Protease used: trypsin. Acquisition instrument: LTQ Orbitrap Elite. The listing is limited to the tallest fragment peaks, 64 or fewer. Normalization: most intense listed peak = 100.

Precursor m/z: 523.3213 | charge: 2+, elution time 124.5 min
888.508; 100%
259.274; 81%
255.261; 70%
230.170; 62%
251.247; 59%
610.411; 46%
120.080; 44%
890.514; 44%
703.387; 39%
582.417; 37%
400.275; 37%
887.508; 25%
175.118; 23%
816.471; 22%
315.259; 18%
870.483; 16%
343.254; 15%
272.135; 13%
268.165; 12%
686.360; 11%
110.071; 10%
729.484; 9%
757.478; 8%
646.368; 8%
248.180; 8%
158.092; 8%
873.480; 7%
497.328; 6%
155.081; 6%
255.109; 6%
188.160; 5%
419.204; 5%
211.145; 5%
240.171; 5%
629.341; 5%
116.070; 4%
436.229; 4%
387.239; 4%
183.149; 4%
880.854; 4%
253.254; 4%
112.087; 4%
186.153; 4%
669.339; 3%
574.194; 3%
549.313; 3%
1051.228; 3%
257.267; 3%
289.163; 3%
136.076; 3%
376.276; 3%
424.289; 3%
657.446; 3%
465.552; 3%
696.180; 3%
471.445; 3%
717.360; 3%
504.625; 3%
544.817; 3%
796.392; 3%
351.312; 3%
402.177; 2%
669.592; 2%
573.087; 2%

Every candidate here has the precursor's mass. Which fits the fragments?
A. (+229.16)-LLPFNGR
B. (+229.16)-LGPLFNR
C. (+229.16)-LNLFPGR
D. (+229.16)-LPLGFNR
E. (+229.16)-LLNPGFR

Result: B, (+229.16)-LGPLFNR.

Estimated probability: 0.99
Identified fragments: 112.087 imm. R-NH3, 120.080 imm. F, 158.092 y_1-NH3, 175.118 y_1, 230.170 intact tag, 268.165 int GPL, 272.135 y_2-NH3, 289.163 y_2, 315.259 a_1, 343.254 b_1, 400.275 b_2, 419.204 y_3-NH3, 436.229 y_3, 497.328 b_3, 549.313 y_4, 582.417 a_4, 610.411 b_4, 629.341 y_5-NH3, 646.368 y_5, 686.360 y_6-NH3, 703.387 y_6, 729.484 a_5, 757.478 b_5